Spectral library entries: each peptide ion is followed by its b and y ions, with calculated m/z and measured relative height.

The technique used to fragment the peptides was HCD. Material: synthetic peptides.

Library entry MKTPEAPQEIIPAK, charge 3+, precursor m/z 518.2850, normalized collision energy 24
1125.561 / 15 "b(10)"
1012.477 / 43 "b(9)"
966.562 / 15 "y(9)"
895.525 / 135 "y(8)"
883.434 / 29 "b(8)"
798.472 / 102 "y(7)"
755.376 / 20 "b(7)"
711.404 / 81 "y(13) 2+"
670.413 / 329 "y(6)"
658.323 / 311 "b(6)"
647.356 / 193 "y(12) 2+"
619.826 / 25 "b(11) 2+"
596.832 / 86 "y(11) 2+"
587.286 / 63 "b(5)"
563.284 / 37 "b(10) 2+"
541.371 / 157 "y(5)"
506.742 / 82 "b(9) 2+"
483.785 / 66 "y(9) 2+"
458.243 / 5 "b(4)"
448.266 / 999 "y(8) 2+"
442.221 / 88 "b(8) 2+"
428.287 / 117 "y(4)"
399.740 / 5 "y(7) 2+"
378.191 / 63 "b(7) 2+"
361.190 / 57 "b(3)"
335.710 / 7 "y(6) 2+"
329.665 / 59 "b(6) 2+"
315.203 / 316 "y(3)"
294.147 / 8 "b(5) 2+"
260.143 / 108 "b(2)"
218.150 / 14 "y(2)"
147.113 / 30 "y(1)"

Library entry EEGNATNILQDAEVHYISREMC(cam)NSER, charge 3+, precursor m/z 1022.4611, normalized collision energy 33
1404.145 / 44 "y(24) 2+"
1318.613 / 203 "y(22) 2+"
1283.095 / 448 "y(21) 2+"
1232.571 / 441 "y(20) 2+"
1175.549 / 323 "y(19) 2+"
1119.007 / 999 "y(18) 2+"
1062.465 / 523 "y(17) 2+"
998.436 / 396 "y(16) 2+"
940.923 / 761 "y(15) 2+"
925.350 / 48 "y(7)"
905.404 / 80 "y(14) 2+"
840.883 / 179 "y(13) 2+"
829.369 / 37 "b(8)"
796.308 / 48 "y(6)"
791.348 / 172 "y(12) 2+"
722.819 / 84 "y(11) 2+"
665.267 / 30 "y(5)"
641.287 / 50 "y(10) 2+"
584.745 / 38 "y(9) 2+"
505.237 / 31 "y(4)"
259.092 / 58 "b(2)"
175.119 / 182 "y(1)"

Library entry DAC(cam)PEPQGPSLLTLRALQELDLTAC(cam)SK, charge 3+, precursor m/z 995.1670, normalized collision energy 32
1319.199 / 505 "y(24) 2+"
1270.673 / 96 "y(23) 2+"
1206.152 / 999 "y(22) 2+"
1164.557 / 64 "y(10)"
1157.625 / 92 "y(21) 2+"
1093.596 / 469 "y(20) 2+"
1065.085 / 177 "y(19) 2+"
1036.498 / 41 "y(9)"
974.501 / 42 "b(18) 2+"
916.501 / 97 "y(16) 2+"
907.455 / 49 "y(8)"
859.959 / 66 "y(15) 2+"
794.371 / 64 "y(7)"
679.344 / 160 "y(6)"
573.197 / 60 "b(5)"
566.260 / 122 "y(5)"
465.213 / 112 "y(4)"
444.155 / 51 "b(4)"
394.175 / 140 "y(3)"
347.102 / 519 "b(3)"
234.145 / 61 "y(2)"
187.071 / 98 "b(2)"
147.113 / 44 "y(1)"

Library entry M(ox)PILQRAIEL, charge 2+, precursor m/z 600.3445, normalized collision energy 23
1068.587 / 74 "b(9)"
1052.646 / 130 "y(9)"
955.594 / 210 "y(8)"
939.544 / 435 "b(8)"
842.509 / 385 "y(7)"
826.460 / 94 "b(7)"
729.425 / 261 "y(6)"
601.367 / 136 "y(5)"
599.322 / 50 "b(5)"
534.797 / 999 "b(9) 2+"
526.827 / 80 "y(9) 2+"
478.300 / 29 "y(8) 2+"
471.264 / 111 "b(4)"
470.276 / 323 "b(8) 2+"
413.734 / 151 "b(7) 2+"
374.229 / 22 "y(3)"
358.180 / 202 "b(3)"
261.145 / 207 "y(2)"
245.095 / 182 "b(2)"
132.102 / 144 "y(1)"

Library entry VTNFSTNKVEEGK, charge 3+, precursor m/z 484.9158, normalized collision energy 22
991.521 / 17 "b(9)"
991.505 / 17 "y(9)"
904.473 / 6 "y(8)"
892.452 / 4 "b(8)"
803.426 / 3 "y(7)"
677.336 / 789 "y(12) 2+"
653.817 / 5 "b(12) 2+"
626.812 / 999 "y(11) 2+"
625.307 / 5 "b(11) 2+"
569.791 / 141 "y(10) 2+"
561.288 / 23 "y(5)"
560.785 / 8 "b(10) 2+"
549.267 / 3 "b(5)"
496.264 / 91 "b(9) 2+"
496.256 / 91 "y(9) 2+"
462.219 / 29 "y(4)"
452.740 / 16 "y(8) 2+"
446.730 / 6 "b(8) 2+"
402.217 / 5 "y(7) 2+"
345.195 / 3 "y(6) 2+"
333.177 / 10 "y(3)"
315.166 / 14 "b(3)"
281.148 / 2 "y(5) 2+"
204.134 / 40 "y(2)"
201.123 / 170 "b(2)"
147.113 / 6 "y(1)"

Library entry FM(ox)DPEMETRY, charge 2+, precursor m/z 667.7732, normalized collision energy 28
1187.471 / 49 "y(9)"
1040.435 / 664 "y(8)"
925.408 / 999 "y(7)"
828.356 / 57 "y(6)"
699.313 / 103 "y(5)"
594.239 / 39 "y(9) 2+"
568.273 / 86 "y(4)"
520.721 / 44 "y(8) 2+"
463.208 / 106 "y(7) 2+"
439.230 / 115 "y(3)"
410.138 / 269 "b(3)"
295.111 / 196 "b(2)"
182.081 / 87 "y(1)"

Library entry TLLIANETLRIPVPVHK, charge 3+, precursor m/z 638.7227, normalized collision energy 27
1473.854 / 5 "y(13)"
1238.747 / 3 "b(11)"
945.599 / 4 "y(8)"
907.057 / 11 "y(16) 2+"
850.515 / 999 "y(15) 2+"
793.972 / 663 "y(14) 2+"
789.498 / 5 "y(7)"
737.430 / 679 "y(13) 2+"
701.912 / 136 "y(12) 2+"
676.414 / 66 "y(6)"
644.890 / 19 "y(11) 2+"
580.369 / 23 "y(10) 2+"
579.361 / 7 "y(5)"
563.335 / 28 "b(10) 2+"
529.845 / 6 "y(9) 2+"
512.344 / 9 "b(5)"
480.293 / 79 "y(4)"
473.303 / 7 "y(8) 2+"
441.307 / 31 "b(4)"
383.240 / 3 "y(3)"
338.711 / 8 "y(6) 2+"
328.223 / 190 "b(3)"
284.172 / 46 "y(2)"
215.139 / 388 "b(2)"
147.113 / 21 "y(1)"

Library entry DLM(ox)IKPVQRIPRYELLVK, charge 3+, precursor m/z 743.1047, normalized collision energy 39
1130.693 / 46 "y(9)"
1017.609 / 85 "y(8)"
935.024 / 54 "b(15) 2+"
926.580 / 182 "y(15) 2+"
878.482 / 82 "b(14) 2+"
870.038 / 325 "y(14) 2+"
805.991 / 743 "y(13) 2+"
764.455 / 55 "y(6)"
732.429 / 124 "b(12) 2+"
472.349 / 39 "y(4)"
376.154 / 370 "b(3)"
359.265 / 46 "y(3)"
246.181 / 349 "y(2)"
229.118 / 679 "b(2)"
147.113 / 999 "y(1)"

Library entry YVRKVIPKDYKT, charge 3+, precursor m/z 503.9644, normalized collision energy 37
1262.726 / 18 "b(10)"
1099.662 / 147 "b(9)"
984.635 / 70 "b(8)"
864.483 / 18 "y(7)"
856.540 / 12 "b(7)"
759.488 / 736 "b(6)"
751.398 / 422 "y(6)"
695.914 / 64 "b(11) 2+"
673.911 / 15 "y(11) 2+"
654.346 / 200 "y(5)"
646.404 / 999 "b(5)"
631.866 / 131 "b(10) 2+"
550.335 / 208 "b(9) 2+"
547.335 / 631 "b(4)"
526.251 / 153 "y(4)"
492.821 / 74 "b(8) 2+"
428.774 / 32 "b(7) 2+"
419.240 / 155 "b(3)"
411.224 / 132 "y(3)"
380.247 / 168 "b(6) 2+"
376.203 / 196 "y(6) 2+"
323.705 / 388 "b(5) 2+"
274.171 / 25 "b(4) 2+"
263.139 / 69 "b(2)"
248.160 / 144 "y(2)"
120.066 / 450 "y(1)"

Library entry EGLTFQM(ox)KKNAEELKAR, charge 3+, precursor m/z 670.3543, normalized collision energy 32
1186.690 / 89 "y(10)"
1058.595 / 233 "y(9)"
940.507 / 113 "y(16) 2+"
930.500 / 641 "y(8)"
917.972 / 28 "b(16) 2+"
911.996 / 106 "y(15) 2+"
855.454 / 999 "y(14) 2+"
816.457 / 557 "y(7)"
804.930 / 926 "y(13) 2+"
761.864 / 25 "b(13) 2+"
745.420 / 567 "y(6)"
731.396 / 419 "y(12) 2+"
697.343 / 40 "b(12) 2+"
667.366 / 514 "y(11) 2+"
632.821 / 70 "b(11) 2+"
616.378 / 708 "y(5)"
597.303 / 64 "b(10) 2+"
593.849 / 308 "y(10) 2+"
548.271 / 61 "b(5)"
540.281 / 49 "b(9) 2+"
529.801 / 296 "y(9) 2+"
487.335 / 484 "y(4)"
465.754 / 155 "y(8) 2+"
408.732 / 84 "y(7) 2+"
401.203 / 188 "b(4)"
374.251 / 271 "y(3)"
373.214 / 81 "y(6) 2+"
308.692 / 35 "y(5) 2+"
300.155 / 333 "b(3)"
246.156 / 222 "y(2)"
244.171 / 38 "y(4) 2+"
187.071 / 797 "b(2)"
175.119 / 320 "y(1)"